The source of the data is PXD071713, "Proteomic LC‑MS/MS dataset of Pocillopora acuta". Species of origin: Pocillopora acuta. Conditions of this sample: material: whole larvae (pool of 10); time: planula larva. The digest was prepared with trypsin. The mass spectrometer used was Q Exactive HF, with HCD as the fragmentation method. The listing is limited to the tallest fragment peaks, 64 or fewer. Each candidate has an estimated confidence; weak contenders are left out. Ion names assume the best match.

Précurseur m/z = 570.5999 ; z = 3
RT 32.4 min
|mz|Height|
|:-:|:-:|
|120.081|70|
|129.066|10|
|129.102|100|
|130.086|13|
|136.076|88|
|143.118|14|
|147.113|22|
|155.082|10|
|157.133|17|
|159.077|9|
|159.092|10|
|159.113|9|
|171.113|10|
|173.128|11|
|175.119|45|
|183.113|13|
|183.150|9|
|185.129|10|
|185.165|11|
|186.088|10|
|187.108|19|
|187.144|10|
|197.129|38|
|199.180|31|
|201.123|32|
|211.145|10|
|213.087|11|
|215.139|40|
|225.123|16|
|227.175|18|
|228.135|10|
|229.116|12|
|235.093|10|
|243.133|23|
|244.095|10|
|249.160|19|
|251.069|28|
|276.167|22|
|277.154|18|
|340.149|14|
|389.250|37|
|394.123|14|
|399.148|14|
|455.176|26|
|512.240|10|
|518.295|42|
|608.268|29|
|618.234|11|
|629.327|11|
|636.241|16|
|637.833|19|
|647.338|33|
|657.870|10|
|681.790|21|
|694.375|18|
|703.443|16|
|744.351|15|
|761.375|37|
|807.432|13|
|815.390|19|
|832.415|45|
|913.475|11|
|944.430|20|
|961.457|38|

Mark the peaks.
mz,ion
175.119,y1 +R
276.167,y2 +T
389.250,y3 +L
518.295,y4 +E
647.338,y5 +E
761.375,y6 +N
832.415,y7 +A
961.457,y8 +E
243.133,b2 +EL
629.327,y5-18
744.351,y6-17
815.390,y7-17
944.430,y8-17
225.123,b2-18
340.149,b3-18
455.176,b4-18
618.234,b5-18
215.139,a2
186.088,int. AN
201.123,int. LD-28
229.116,int. LD
244.095,int. NE
249.160,int. YI-28
277.154,int. YI
394.123,int. DDY
136.076,imm(Y)

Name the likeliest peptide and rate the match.
ELDDYIEANEELTR 99%